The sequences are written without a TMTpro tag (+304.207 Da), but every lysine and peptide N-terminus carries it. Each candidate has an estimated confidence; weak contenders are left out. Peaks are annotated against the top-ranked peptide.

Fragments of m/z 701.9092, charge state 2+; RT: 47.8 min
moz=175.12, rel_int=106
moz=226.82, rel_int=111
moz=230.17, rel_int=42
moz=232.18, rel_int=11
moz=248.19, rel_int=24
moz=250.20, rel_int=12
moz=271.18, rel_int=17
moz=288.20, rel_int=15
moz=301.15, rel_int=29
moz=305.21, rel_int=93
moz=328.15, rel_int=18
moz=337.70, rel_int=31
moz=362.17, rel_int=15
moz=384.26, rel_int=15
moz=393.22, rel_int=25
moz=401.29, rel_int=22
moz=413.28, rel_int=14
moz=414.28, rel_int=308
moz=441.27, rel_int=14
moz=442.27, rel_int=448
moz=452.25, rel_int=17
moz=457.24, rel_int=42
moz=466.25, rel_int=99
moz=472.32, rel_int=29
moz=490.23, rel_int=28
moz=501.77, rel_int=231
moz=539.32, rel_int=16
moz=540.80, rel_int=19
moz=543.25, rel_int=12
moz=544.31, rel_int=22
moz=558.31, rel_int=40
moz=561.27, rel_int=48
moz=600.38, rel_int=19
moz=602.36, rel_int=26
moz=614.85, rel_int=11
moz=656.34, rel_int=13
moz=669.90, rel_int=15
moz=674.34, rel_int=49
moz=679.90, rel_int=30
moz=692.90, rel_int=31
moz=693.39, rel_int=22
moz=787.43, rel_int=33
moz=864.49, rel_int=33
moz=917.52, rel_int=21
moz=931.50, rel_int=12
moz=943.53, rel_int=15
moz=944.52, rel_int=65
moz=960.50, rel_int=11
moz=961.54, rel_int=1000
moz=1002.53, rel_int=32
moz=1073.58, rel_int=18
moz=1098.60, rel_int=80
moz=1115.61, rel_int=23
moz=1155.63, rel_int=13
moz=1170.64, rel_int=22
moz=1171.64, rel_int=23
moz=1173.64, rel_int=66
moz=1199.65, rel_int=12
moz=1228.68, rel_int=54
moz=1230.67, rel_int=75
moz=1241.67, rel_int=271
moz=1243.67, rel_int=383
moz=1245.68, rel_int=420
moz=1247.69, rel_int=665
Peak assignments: 175.12 [y1+]; 271.18 [y2-NH3+]; 288.20 [y2+]; 301.15 [TQA internal]; 305.21 [tag ion]; 362.17 [PYT internal]; 384.26 [y3-NH3+]; 393.22 [b4-H2O++]; 401.29 [y3+]; 414.28 [a1+]; 442.27 [b1+]; 457.24 [b5-H2O++]; 466.25 [b5++]; 472.32 [y4+]; 490.23 [PYTQ internal]; 501.77 [b6++]; 539.32 [b2+]; 558.31 [b7++]; 561.27 [PYTQA internal]; 600.38 [y5+]; 614.85 [b8++]; 692.90 [precursor-H2O++]; 693.39 [precursor-NH3++]; 864.49 [y7+]; 931.50 [b5+]; 943.53 [y8-H2O+]; 944.52 [y8-NH3+]; 961.54 [y8+]; 1002.53 [b6+]; 1115.61 [b7+]
Peptide: HPYTQALLR
Match probability: 0.50
Close rivals: HPYTQALIR, 0.50

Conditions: Digestion: trypsin. Acquisition was done on Orbitrap Fusion Lumos.